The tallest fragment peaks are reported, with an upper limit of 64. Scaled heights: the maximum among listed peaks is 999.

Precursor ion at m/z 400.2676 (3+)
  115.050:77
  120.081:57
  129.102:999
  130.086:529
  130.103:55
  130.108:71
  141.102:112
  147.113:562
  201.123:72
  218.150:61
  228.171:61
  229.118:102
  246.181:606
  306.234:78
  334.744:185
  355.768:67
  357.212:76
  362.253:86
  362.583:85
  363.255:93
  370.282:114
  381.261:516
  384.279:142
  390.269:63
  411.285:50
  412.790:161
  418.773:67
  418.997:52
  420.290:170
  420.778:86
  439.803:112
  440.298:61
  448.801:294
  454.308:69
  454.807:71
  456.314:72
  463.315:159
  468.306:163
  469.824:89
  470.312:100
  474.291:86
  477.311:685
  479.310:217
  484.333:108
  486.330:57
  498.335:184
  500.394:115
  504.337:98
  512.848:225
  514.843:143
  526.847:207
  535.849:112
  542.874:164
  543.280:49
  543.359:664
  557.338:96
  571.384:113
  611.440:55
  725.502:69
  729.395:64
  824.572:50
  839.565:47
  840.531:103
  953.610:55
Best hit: LFVKAPAILVK
Posterior probability: 75%
Neutral mass: 1197.781 Da
Peak identities:
  115.050:77 unknown
  120.081:57 imm(F)
  129.102:999 y1-18
  130.086:529 y1-17
  130.103:55 unknown
  130.108:71 unknown
  141.102:112 unknown
  147.113:562 y1
  201.123:72 unknown
  218.150:61 unknown
  228.171:61 y2-18
  229.118:102 unknown
  246.181:606 y2
  306.234:78 unknown
  334.744:185 unknown
  355.768:67 unknown
  357.212:76 unknown
  362.253:86 unknown
  362.583:85 unknown
  363.255:93 unknown
  370.282:114 unknown
  381.261:516 unknown
  384.279:142 unknown
  390.269:63 unknown
  411.285:50 unknown
  412.790:161 unknown
  418.773:67 unknown
  418.997:52 unknown
  420.290:170 y8^2+
  420.778:86 b8^2+
  439.803:112 unknown
  440.298:61 unknown
  448.801:294 unknown
  454.308:69 unknown
  454.807:71 unknown
  456.314:72 unknown
  463.315:159 unknown
  468.306:163 b9-18^2+
  469.824:89 y9^2+
  470.312:100 b4-18
  474.291:86 unknown
  477.311:685 b9^2+
  479.310:217 unknown
  484.333:108 unknown
  486.330:57 unknown
  498.335:184 unknown
  500.394:115 unknown
  504.337:98 unknown
  512.848:225 unknown
  514.843:143 unknown
  526.847:207 b10^2+
  535.849:112 unknown
  542.874:164 unknown
  543.280:49 unknown
  543.359:664 y10^2+
  557.338:96 unknown
  571.384:113 unknown
  611.440:55 unknown
  725.502:69 unknown
  729.395:64 unknown
  824.572:50 unknown
  839.565:47 y8
  840.531:103 b8
  953.610:55 b9

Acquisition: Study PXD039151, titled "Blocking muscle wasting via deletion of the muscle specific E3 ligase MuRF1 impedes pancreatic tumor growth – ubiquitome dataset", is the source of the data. The sample was prepared from Mus musculus. Sample details: material: tibialis anterior muscle (pooled); extract: diGly (K-ε-GG) ubiquitin remnant peptide enrichment. Proteolysis: trypsin. Instrument: Orbitrap Fusion Lumos; fragmentation: HCD.